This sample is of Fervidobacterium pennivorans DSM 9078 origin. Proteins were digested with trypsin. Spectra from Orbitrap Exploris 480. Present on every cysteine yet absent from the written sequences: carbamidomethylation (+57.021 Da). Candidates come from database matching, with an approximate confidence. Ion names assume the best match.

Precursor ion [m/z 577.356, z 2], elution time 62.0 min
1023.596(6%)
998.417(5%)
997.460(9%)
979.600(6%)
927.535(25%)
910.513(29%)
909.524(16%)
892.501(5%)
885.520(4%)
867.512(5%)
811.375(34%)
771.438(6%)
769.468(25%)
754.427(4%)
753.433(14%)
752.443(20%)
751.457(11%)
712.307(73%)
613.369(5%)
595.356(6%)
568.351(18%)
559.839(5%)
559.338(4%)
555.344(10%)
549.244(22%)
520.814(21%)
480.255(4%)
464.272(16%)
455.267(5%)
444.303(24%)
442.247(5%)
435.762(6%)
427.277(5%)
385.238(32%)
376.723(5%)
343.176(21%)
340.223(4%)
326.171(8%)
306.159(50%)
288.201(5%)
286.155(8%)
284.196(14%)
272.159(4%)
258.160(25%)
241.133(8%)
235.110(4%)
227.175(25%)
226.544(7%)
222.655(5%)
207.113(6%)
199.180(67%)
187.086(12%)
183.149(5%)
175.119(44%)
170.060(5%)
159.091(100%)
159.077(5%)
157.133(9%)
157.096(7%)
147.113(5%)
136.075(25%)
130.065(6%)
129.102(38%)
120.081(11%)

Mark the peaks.
y1+ +R at 175.119, y3+ +LR at 444.303, y6+ +PID at 769.468, y7++ +T at 435.762, y8+ +G at 927.535, y8++ at 464.272, y9++ +I at 520.814, b2+ +II at 227.175, b3+ +G at 284.196, b9+ at 979.600, y3-NH3+ at 427.277, y6-H2O+ at 751.457, y6-NH3+ at 752.443, y6-NH3++ at 376.723, y8-H2O+ at 909.524, y8-NH3+ at 910.513, y8-H2O++ at 455.267, y9-NH3+ at 1023.596, a2+ at 199.180, p-H2O++ at 568.351, internal GT at 159.077, internal IGT at 272.159, internal PID at 326.171, internal PIDLR at 595.356

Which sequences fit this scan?
IIGTPIDLRR
Estimated probability: 99%

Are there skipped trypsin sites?
1, namely after R9.

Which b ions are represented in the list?
b2, b3 and b9.